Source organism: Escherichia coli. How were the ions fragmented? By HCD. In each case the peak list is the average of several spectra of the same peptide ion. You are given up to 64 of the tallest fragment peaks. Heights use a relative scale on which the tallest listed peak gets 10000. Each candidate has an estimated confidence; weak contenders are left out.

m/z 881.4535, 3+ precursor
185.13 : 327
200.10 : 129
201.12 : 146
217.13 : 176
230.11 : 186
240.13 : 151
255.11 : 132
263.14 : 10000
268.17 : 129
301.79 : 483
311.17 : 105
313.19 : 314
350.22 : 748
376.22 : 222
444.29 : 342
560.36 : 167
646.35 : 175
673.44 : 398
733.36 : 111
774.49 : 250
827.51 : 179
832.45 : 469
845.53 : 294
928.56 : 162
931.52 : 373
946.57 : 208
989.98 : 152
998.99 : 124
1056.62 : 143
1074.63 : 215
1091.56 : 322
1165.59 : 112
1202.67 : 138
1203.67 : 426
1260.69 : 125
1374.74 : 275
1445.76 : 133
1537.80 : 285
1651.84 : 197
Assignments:
185.13,int AL
201.12,int IS
230.11,int TQ
263.14,y2
350.22,b3
376.22,y3
560.36,b5
673.44,b6
774.49,b7
827.51,b8-H2O
845.53,b8
928.56,b9-H2O
946.57,b9
989.98,b19-NH3^2+
1056.62,b10-H2O
1074.63,b10
1203.67,b11
1260.69,b12
1374.74,b13
1537.80,b14
1651.84,b15
Possible identities:
#1 VLHPLLTATQEGNYNGTEGISALPF	very strong
Calculated mass: 2641.3388 Da | Protein: Serine/threonine kinase YeaG (yeaG, P0ACY3) | Order not shown by the fragments: V1-H3, P4-L5, G16-A22, P24-F25